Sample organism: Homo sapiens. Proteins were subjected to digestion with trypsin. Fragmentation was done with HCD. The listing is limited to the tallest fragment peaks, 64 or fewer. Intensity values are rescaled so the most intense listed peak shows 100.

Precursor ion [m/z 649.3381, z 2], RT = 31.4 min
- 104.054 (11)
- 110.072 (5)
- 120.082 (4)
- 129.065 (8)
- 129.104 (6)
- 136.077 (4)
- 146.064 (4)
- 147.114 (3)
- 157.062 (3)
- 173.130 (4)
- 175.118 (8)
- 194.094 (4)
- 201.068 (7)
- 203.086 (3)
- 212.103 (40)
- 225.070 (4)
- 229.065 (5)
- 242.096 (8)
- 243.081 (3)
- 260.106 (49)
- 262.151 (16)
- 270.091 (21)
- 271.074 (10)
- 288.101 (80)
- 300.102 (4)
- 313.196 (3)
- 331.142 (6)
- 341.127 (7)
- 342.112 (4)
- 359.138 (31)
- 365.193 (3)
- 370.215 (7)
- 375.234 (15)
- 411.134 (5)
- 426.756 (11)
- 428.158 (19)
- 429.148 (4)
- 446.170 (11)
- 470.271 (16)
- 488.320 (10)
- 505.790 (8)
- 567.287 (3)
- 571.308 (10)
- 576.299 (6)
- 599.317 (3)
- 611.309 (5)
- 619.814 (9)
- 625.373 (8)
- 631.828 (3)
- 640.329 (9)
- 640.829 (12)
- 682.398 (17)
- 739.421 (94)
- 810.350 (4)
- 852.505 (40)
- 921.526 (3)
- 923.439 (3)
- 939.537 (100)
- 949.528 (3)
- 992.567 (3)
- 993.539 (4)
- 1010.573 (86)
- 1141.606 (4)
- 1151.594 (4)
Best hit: [+42.0106]-NMASLGGHIISR
Confidence: 99%
PTMs: acetylation on the N-terminus; Matched intensity: 84%; Backbone bonds with an ion: 11 of 11; Taxon: Homo sapiens; Neutral mass: 1296.662 Da; Order not fixed by the main ion series: none
Annotation: 104.054 (immonium M); 110.072 (immonium H); 129.065 (a1); 157.062 (b1); 175.118 (y1); 203.086 (MA internal); 260.106 (a2); 262.151 (y2); 270.091 (b2-18); 271.074 (b2-17); 288.101 (b2); 331.142 (a3); 341.127 (b3-18); 342.112 (b3-17); 359.138 (b3); 365.193 (LGGH internal); 370.215 (y7^2); 375.234 (y3); 426.756 (y8^2); 428.158 (b4-18); 429.148 (b4-17); 446.170 (b4); 470.271 (y9^2); 488.320 (y4); 505.790 (y10^2); 571.308 (y11^2); 625.373 (y5); 640.329 (precursor-18^2); 640.829 (precursor-17^2); 682.398 (y6); 739.421 (y7); 810.350 (b8); 852.505 (y8); 921.526 (y9-18); 923.439 (b9); 939.537 (y9); 992.567 (y10-18); 993.539 (y10-17); 1010.573 (y10); 1141.606 (y11)